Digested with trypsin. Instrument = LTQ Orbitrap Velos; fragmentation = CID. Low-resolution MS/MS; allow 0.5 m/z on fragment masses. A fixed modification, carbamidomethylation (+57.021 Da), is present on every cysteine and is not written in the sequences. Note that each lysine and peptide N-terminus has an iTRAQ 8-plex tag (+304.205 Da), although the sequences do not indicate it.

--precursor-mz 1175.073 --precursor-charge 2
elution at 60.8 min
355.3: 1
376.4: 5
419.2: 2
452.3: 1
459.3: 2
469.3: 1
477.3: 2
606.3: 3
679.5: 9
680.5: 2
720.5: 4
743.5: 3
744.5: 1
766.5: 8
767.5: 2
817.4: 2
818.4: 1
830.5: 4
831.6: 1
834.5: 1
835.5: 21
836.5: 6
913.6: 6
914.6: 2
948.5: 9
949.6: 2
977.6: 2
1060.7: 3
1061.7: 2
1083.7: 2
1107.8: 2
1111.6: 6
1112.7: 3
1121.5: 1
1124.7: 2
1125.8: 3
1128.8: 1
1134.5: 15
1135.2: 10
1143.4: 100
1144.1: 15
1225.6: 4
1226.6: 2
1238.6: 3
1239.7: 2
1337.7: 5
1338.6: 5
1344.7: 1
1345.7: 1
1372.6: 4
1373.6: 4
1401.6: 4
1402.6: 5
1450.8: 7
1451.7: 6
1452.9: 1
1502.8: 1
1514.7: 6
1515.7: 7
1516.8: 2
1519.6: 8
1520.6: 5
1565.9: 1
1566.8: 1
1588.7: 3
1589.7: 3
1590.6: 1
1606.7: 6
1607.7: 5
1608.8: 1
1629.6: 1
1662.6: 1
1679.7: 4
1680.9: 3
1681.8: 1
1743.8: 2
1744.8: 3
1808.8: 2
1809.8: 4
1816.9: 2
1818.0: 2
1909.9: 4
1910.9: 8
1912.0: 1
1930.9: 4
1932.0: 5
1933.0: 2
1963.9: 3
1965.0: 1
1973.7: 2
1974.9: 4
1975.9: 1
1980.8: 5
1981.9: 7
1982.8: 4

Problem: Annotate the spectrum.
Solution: y3 = 419.2, y6 = 743.5, y7 = 830.5, y8 = 977.6, y10 = 1238.6, y11 = 1401.6, y12 = 1514.7, b1 = 376.4, b2 = 477.3, b3 = 606.3, b4 = 720.5, b5 = 835.5, b6 = 948.5, b7 = 1111.6, b8 = 1225.6, b9 = 1372.6, b10 = 1519.6, b11 = 1606.7, b13 = 1816.9, b14 = 1930.9, b2-H2O = 459.3, b11-H2O = 1588.7, y6 isotope = 744.5, y7 isotope = 831.6, b5 isotope = 836.5, b6 isotope = 949.6, b7 isotope = 1112.7, b8 isotope = 1226.6, y10 isotope = 1239.7, b9 isotope = 1373.6, y12 isotope = 1515.7, b10 isotope = 1520.6, b11 isotope = 1607.7, b13 isotope = 1818.0, b14 isotope = 1932.0

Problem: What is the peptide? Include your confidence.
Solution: ATENDIYNFFSPLNPM(ox)R
Chance of being right: 99%

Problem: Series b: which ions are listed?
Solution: b1, b2, b3, b4, b5, b6, b7, b8, b9, b10, b11, b13 and b14.